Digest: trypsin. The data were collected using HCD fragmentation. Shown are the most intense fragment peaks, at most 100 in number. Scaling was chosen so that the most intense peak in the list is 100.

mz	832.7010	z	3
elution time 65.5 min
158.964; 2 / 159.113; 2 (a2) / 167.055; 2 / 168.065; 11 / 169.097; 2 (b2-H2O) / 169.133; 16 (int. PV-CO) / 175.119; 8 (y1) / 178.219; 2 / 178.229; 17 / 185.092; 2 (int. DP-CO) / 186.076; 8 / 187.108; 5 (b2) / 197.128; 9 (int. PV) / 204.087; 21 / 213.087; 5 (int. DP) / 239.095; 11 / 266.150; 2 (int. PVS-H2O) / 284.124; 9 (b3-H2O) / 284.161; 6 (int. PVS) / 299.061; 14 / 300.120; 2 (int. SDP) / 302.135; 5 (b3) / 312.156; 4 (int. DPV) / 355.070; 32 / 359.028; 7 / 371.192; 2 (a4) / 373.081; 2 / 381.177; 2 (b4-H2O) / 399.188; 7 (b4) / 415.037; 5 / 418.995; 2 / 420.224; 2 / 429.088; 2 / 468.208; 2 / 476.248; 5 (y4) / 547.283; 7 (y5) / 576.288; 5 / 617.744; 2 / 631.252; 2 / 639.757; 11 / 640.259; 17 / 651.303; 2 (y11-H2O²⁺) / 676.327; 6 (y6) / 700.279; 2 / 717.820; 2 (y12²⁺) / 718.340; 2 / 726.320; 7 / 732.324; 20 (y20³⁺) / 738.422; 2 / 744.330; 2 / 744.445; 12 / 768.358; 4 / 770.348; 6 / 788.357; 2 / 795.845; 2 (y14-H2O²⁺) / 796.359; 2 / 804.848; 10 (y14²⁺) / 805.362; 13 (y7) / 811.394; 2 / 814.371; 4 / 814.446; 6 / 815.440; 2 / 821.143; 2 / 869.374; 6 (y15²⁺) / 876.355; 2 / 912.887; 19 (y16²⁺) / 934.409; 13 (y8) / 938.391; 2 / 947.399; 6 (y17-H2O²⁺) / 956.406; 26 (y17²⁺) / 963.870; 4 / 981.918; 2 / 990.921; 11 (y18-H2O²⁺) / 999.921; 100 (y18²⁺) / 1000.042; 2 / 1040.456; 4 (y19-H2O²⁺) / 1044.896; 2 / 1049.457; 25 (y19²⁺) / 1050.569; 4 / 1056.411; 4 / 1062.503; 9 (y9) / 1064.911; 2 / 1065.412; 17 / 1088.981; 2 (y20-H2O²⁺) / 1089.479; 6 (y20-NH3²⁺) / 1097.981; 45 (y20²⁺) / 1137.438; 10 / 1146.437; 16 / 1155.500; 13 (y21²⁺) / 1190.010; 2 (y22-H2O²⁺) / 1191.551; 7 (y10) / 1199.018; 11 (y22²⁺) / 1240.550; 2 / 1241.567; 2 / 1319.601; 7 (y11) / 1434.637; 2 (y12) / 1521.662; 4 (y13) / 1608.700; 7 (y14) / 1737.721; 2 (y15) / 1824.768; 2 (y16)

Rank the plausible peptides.
VSDPVSSSESSDQEKEEEAATER
ID confidence: 99%